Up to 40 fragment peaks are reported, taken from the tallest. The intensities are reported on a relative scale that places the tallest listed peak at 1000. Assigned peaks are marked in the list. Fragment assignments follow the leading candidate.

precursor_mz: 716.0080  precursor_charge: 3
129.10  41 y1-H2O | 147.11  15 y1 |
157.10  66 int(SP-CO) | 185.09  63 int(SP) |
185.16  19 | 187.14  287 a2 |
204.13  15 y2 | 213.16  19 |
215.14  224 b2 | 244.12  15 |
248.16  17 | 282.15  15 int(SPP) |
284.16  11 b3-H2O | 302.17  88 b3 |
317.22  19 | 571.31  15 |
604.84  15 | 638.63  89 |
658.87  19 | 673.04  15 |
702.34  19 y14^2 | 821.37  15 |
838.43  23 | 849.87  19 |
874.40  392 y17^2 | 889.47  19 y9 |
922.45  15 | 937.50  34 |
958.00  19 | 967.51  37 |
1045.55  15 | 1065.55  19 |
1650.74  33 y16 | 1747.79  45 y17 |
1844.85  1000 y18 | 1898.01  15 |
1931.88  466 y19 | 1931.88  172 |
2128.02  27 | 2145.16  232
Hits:
#1 TLSPPSC[Carbamidomethyl]EGGDRPSETSALGK [secure]
Elemental formula: C87H144N26O35S | Monoisotopic mass: 2145.0008 Da | Precursor error: +0.6 ppm | Share of listed intensity explained: 76% | Precursor neutral mass: 2145.002 Da | Order not shown by the fragments: T1-L2, S6-C7, E8-R12, P13-L19

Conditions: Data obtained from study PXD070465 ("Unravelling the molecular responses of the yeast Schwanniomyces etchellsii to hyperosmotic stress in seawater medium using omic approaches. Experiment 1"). Conditions of this sample: organism: Schwanniomyces etchellsii; strain: CECT 11406; material: yeast cells. Protease used: trypsin. MS/MS acquired on TripleTOF 6600+.